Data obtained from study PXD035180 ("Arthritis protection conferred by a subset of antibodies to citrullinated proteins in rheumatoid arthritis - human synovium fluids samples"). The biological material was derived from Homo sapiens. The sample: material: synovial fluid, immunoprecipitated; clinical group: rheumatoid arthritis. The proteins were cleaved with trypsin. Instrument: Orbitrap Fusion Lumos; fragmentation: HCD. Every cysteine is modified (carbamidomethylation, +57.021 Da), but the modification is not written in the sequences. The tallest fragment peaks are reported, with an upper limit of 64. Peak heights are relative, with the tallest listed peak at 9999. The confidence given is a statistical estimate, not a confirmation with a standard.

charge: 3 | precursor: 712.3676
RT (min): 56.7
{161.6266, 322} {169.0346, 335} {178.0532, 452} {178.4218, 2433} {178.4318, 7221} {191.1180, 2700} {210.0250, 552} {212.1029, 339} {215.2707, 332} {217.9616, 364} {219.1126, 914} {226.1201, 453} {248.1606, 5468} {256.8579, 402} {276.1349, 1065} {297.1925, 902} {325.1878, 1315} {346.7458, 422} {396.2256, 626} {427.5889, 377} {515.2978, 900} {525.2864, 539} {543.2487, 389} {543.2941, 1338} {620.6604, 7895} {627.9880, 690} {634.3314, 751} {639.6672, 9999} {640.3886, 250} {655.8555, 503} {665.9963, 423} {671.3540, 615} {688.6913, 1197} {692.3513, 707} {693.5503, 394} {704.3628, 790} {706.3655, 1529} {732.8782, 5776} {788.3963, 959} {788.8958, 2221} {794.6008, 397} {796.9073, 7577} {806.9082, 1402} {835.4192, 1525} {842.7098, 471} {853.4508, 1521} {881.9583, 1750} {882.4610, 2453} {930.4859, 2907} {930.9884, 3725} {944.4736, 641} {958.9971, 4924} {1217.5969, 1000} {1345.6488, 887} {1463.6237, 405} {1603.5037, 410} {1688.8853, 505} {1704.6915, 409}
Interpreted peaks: y2 +TK at 248.1606; y14^2 at 704.3628; y15^2 +G at 732.8782; y16^2 +Q at 796.9073; y17^2 +L at 853.4508; y18^2 +G at 881.9583; y19^2 +P at 930.4859; y19^3 at 620.6604; y20^2 +G at 958.9971; y20^3 at 639.6672; y21^3 +F at 688.6913; b2 +AF at 219.1126; b3 +G at 276.1349; b6 +PGL at 543.2941; b7 +Q at 671.3540; b16^2 at 706.3655; b20^2 at 944.4736; y16-NH3^2 at 788.3963; b6-H2O at 525.2864; a2 at 191.1180; a6 at 515.2978; internal GPG at 212.1029; internal GPGL at 325.1878; internal PGLQ at 396.2256; y18^2 isotope at 882.4610; y19^2 isotope at 930.9884
Leading candidate: AFGPGLQGGSAGSPARFTIDTK
Chance of being right: 0.90
Modified residues: none
Mass error: +0.1 ppm
Explained intensity: 71%
Bonds covered: 10 of 21
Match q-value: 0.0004
Protein match: Filamin-A (FLNA, P21333)
Precursor neutral mass: 2134.081 Da
Order not shown by the fragments: G9-R16, F17-D20, T21-K22